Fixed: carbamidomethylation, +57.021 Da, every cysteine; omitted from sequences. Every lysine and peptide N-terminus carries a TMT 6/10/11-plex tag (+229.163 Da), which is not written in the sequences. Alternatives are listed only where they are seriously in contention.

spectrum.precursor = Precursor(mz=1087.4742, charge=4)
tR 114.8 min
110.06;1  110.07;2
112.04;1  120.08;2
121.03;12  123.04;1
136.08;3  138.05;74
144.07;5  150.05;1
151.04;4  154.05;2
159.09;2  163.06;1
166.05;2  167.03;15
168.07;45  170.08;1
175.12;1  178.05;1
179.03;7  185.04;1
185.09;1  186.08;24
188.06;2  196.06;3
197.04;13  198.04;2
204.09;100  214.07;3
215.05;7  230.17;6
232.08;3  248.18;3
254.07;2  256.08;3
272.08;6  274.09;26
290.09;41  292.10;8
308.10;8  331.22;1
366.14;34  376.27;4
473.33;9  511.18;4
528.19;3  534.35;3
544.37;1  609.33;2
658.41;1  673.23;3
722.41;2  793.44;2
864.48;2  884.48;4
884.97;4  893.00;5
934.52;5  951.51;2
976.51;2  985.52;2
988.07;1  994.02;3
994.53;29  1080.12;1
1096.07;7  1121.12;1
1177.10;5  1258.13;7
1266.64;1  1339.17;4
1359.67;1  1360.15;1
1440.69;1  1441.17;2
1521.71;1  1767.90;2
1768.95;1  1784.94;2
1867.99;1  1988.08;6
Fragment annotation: 376.27 y1, 534.35 y3, 331.22 b1, 609.33 b3, 722.41 b4, 793.44 b5, 864.48 b6, 951.51 b7, 138.05 HexNAc fragment oxonium, 144.07 HexNAc fragment oxonium, 168.07 HexNAc-2H2O oxonium, 186.08 HexNAc-H2O oxonium, 204.09 HexNAc oxonium, 290.09 NeuGc-H2O oxonium, 308.10 NeuGc oxonium, 366.14 HexHexNAc oxonium, 528.19 Hex2HexNAc oxonium, 893.00 Y0^2, 994.53 Y1^2, 1096.07 Y2^2, 1177.10 Y3^2, 1258.13 Y4^2, 1339.17 Y5^2, 1784.94 Y0, 1988.08 Y1, 120.08 imm(F), 159.09 imm(W), 230.17 whole tag
Assignment: TFMLAASWNGTK carrying about 2561 Da of N-glycan of unsettled composition, taking the precursor as the M+1 isotope peak [probable, 90%]
Neutral mass: 4345.868 Da

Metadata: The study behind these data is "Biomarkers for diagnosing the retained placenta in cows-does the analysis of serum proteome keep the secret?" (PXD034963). The sample derives from Bos taurus. Conditions of this sample: material: serum; time: 12-24 h after calving; mixed groups: retained placenta and physiologic puerperium samples plus pooled internal standard. Digestion was done with trypsin. The mass spectrometer was Q Exactive.